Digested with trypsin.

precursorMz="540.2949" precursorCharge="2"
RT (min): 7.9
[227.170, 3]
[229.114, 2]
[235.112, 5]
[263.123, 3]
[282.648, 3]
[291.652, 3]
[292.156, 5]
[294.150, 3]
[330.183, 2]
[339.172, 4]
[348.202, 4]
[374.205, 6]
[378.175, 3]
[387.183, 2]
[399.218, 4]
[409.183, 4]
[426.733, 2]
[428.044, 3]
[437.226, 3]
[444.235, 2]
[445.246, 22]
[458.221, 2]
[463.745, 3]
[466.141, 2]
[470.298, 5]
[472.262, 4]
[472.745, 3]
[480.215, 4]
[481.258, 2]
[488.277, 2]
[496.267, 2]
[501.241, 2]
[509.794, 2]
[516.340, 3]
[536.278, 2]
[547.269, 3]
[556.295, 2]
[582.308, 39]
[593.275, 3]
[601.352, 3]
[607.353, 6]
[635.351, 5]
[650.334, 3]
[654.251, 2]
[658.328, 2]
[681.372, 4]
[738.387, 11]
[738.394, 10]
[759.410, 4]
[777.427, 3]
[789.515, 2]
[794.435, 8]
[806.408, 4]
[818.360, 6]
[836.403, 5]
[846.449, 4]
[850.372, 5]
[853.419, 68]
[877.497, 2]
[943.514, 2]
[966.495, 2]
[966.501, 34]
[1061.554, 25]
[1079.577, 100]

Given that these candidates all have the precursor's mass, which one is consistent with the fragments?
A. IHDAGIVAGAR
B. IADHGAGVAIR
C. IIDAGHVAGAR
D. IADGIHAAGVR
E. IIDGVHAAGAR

Final answer: E, IIDGVHAAGAR.

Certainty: near certain, 99%
Annotated peaks:
374.205: y4
445.246: y5
582.308: y6
291.652: y6 2+
681.372: y7
738.394: y8
853.419: y9
966.501: y10
227.170: b2
399.218: b4
635.351: b6
777.427: b8
836.403: y9-NH3
759.410: b8-H2O
444.235: b10-H2O 2+
607.353: a6
229.114: int. ID